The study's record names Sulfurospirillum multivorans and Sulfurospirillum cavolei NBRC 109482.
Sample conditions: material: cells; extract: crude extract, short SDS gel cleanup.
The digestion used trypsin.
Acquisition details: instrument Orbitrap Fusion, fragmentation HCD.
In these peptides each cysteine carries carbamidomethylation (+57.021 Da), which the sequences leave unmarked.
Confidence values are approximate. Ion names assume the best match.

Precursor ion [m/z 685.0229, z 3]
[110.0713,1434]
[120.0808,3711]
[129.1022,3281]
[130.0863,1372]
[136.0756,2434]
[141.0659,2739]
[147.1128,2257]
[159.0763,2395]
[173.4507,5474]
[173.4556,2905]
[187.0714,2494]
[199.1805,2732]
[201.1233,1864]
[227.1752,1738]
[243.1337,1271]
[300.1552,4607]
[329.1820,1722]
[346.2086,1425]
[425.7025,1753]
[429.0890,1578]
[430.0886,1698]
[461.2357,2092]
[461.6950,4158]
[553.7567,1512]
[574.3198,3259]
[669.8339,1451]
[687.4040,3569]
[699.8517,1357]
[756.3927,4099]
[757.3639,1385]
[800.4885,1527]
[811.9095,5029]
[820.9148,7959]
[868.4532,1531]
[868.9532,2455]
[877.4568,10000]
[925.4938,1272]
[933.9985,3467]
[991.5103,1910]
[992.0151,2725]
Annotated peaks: 147.11 y1 +K; 346.21 y3 +QA; 461.24 y4 +D; 574.32 y5 +L; 687.40 y6 +L; 800.49 y7 +L; 699.85 y12++; 756.39 y13++ +L; 820.91 y14++ +E; 877.46 y15++ +L; 934.00 y16++ +L; 991.51 y17++ +D; 187.07 b2 +AD; 300.16 b3 +L; 129.10 y1-H2O; 130.09 y1-NH3; 201.12 y2-NH3; 329.18 y3-NH3; 811.91 y14-H2O++; 868.45 y15-H2O++; 925.49 y16-NH3++; 159.08 a2; 199.18 internal LL-CO; 227.18 internal LL; 243.13 internal LE; 120.08 imm(F); 868.95 y15-H2O++ M+1; 992.02 y17++ M+1
Rank 1: ADLLELNDIAFLLLDQAK with a calcium ion in place of two protons (+37.947 Da) (unlocalised) - strong, 90%
From protein: Chaperone protein HtpG (htpG, A0AA86AMI3)
Residues: 581-598
Taxon: Sulfurospirillum multivorans
Observed mass: 2052.047 Da